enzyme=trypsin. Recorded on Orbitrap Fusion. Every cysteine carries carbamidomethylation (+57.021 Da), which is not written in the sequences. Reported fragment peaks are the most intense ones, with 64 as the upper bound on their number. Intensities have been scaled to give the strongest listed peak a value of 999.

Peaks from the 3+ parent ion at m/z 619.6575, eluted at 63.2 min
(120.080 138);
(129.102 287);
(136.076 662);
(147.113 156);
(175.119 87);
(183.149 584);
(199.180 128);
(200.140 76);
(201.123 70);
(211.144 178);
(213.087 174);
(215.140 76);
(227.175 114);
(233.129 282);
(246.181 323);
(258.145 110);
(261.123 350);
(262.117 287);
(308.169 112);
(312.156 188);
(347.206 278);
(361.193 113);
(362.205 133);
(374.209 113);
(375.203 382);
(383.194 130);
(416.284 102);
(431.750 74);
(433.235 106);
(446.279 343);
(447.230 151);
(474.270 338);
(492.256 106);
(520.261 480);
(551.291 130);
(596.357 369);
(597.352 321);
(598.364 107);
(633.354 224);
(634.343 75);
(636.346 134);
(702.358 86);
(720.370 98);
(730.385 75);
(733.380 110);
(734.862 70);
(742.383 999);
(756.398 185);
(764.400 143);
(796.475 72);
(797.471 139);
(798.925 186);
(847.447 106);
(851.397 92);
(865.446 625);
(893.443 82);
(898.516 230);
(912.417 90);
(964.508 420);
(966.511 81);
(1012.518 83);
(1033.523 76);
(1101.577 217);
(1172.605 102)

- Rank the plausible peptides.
  YPLPDVAHVTMLSASQK
Estimated confidence: 99%

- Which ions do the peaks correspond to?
  y1 147.113
y3 362.205
y4 433.235
y6 633.354
y7 764.400
y8 865.446
y9 964.508
y10 1101.577
y10^2 551.291
y11 1172.605
y12^2 636.346
y14^2 742.383
y15^2 798.925
y16^2 847.447
b2 261.123
b3 374.209
b7 756.398
b8 893.443
b8^2 447.230
y1-18 129.102
y2-17 258.145
y14-18^2 733.380
a2 233.129
int. PL-28 183.149
int. VT 201.123
int. PL 211.144
int. PD 213.087
int. VAH 308.169
int. PDV 312.156
int. PDVA 383.194
imm Y 136.076

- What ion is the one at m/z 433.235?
  mz=433.235; ion=y4; description=the last 4 residues (ASQK), charge 1+

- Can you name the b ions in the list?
  b2, b3, b7 and b8.

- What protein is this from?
  Cytochrome c oxidase subunit 4 isoform 1, mitochondrial (Cox4i1, P19783), residues 44 to 60.

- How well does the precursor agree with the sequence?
  The error is +0.2 ppm relative to the theoretical m/z of 619.6573.